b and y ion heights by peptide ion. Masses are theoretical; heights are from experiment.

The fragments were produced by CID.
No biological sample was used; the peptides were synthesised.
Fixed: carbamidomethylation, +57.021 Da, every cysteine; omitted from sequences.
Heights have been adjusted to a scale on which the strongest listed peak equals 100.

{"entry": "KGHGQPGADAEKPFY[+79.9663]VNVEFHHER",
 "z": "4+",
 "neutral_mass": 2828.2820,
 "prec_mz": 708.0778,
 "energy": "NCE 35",
 "msms": [[242.454, 3, "y5(3+)"], [245.130, 1, "b8(3+)"], [254.635, 1, "b5(2+)"], [283.472, 2, "b9(3+)"], [285.468, 2, "y6(3+)"], [289.643, 5, "y4(2+)"], [303.161, 2, "b6(2+)"], [304.162, 8, "y2"], [323.183, 2, "b3"], [331.672, 2, "b7(2+)"], [350.165, 3, "b11(3+)"], [356.505, 2, "y8(3+)"], [363.178, 13, "y5(2+)"], [367.191, 3, "b8(2+)"], [380.204, 3, "b4"], [389.528, 3, "y9(3+)"], [392.863, 1, "b12(3+)"], [424.704, 4, "b9(2+)"], [425.214, 5, "b13(3+)"], [427.699, 6, "y6(2+)"], [441.220, 17, "y3"], [460.223, 10, "b10(2+)"], [470.538, 4, "y10(3+)"], [474.237, 3, "b14(3+)"], [477.233, 6, "y7(2+)"], [508.263, 15, "b5"], [519.561, 4, "y11(3+)"], [524.744, 14, "b11(2+)"], [534.255, 11, "y8(2+)"], [551.912, 19, "y12(3+)"], [555.247, 9, "b15(3+)"], [578.279, 24, "y4"], [583.789, 12, "y9(2+)"], [588.270, 6, "b16(3+)"], [588.791, 40, "b12(2+)"], [594.610, 14, "y13(3+)"], [605.315, 8, "b6"], [626.284, 16, "b17(3+)"], [637.318, 11, "b13(2+)"], [659.307, 64, "b18(3+)"], [661.303, 19, "y15(3+)"], [662.337, 65, "b7"], [699.646, 50, "y16(3+)"], [702.321, 2, "b19(3+)"], [723.325, 3, "y17(3+)"], [725.348, 18, "y5"], [733.374, 6, "b8"], [742.332, 10, "y18(3+)"], [751.344, 3, "b20(3+)"], [774.683, 19, "y19(3+)"], [778.838, 21, "y11(2+)"], [797.030, 10, "b21(3+)"], [817.369, 4, "y20(3+)"], [827.364, 100, "y12(2+)"], [832.367, 11, "b15(2+)"], [836.376, 12, "y21(3+)"], [842.717, 9, "b22(3+)"], [848.401, 26, "b9"], [854.390, 27, "y6"], [881.901, 21, "b16(2+)"], [885.731, 13, "b23(3+)"], [891.412, 10, "y13(2+)"], [901.070, 17, "y23(3+)"], [919.438, 10, "b10"], [938.923, 19, "b17(2+)"], [953.459, 6, "y7"], [955.933, 5, "y14(2+)"], [988.457, 19, "b18(2+)"], [991.451, 8, "y15(2+)"], [1048.481, 23, "b11"], [1052.978, 11, "b19(2+)"], [1067.502, 5, "y8"], [1084.484, 1, "y17(2+)"], [1112.994, 5, "y18(2+)"], [1126.512, 1, "b20(2+)"], [1161.521, 3, "y19(2+)"], [1166.570, 3, "y9"], [1176.576, 4, "b12"], [1195.042, 3, "b21(2+)"], [1263.571, 1, "b22(2+)"], [1351.101, 1, "y23(2+)"]]}

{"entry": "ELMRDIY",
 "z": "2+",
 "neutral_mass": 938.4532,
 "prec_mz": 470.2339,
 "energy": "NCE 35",
 "msms": [[182.081, 100, "y1"], [243.134, 4, "b2"], [295.165, 2, "y2"], [379.697, 6, "b6(2+)"], [405.713, 2, "y6(2+)"], [566.293, 10, "y4"], [645.302, 2, "b5"], [697.334, 14, "y5"], [758.387, 39, "b6"]]}

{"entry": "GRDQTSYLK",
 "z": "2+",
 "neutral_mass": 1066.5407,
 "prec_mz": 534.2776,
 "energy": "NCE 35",
 "msms": [[214.130, 3, "b2"], [260.197, 13, "y2"], [329.157, 15, "b3"], [404.683, 5, "b7(2+)"], [423.260, 9, "y3"], [457.215, 4, "b4"], [461.225, 4, "b8(2+)"], [505.767, 6, "y8(2+)"], [510.292, 8, "y4"], [558.263, 5, "b5"], [611.340, 5, "y5"], [645.295, 15, "b6"], [739.398, 13, "y6"], [808.358, 70, "b7"], [854.425, 10, "y7"], [921.442, 100, "b8"]]}

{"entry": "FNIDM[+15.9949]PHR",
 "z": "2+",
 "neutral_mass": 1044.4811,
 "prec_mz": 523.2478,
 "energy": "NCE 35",
 "msms": [[175.119, 10, "y1"], [262.119, 99, "b2"], [278.637, 3, "y4(2+)"], [312.178, 6, "y2"], [336.150, 1, "y5(2+)"], [375.203, 14, "b3"], [392.692, 30, "y6(2+)"], [409.231, 60, "y3"], [436.192, 1, "b7(2+)"], [449.714, 27, "y7(2+)"], [490.230, 47, "b4"], [556.266, 77, "y4"], [637.265, 20, "b5"], [671.293, 100, "y5"], [734.318, 2, "b6"], [784.377, 84, "y6"], [871.377, 22, "b7"], [898.420, 3, "y7"]]}

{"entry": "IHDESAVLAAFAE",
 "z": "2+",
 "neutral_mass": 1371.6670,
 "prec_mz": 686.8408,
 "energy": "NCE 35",
 "msms": [[219.098, 16, "y2"], [366.166, 21, "y3"], [376.682, 2, "b7(2+)"], [433.224, 3, "b8(2+)"], [437.203, 20, "y4"], [468.743, 14, "b9(2+)"], [495.220, 5, "b4"], [504.261, 33, "b10(2+)"], [508.240, 22, "y5"], [577.796, 75, "b11(2+)"], [582.252, 5, "b5"], [613.314, 100, "b12(2+)"], [621.324, 29, "y6"], [630.299, 7, "y12(2+)"], [653.289, 11, "b6"], [720.393, 5, "y7"], [752.357, 36, "b7"], [791.430, 2, "y8"], [865.441, 44, "b8"], [878.462, 1, "y9"], [936.479, 51, "b9"], [1007.504, 69, "y10"], [1154.584, 36, "b11"], [1225.621, 4, "b12"]]}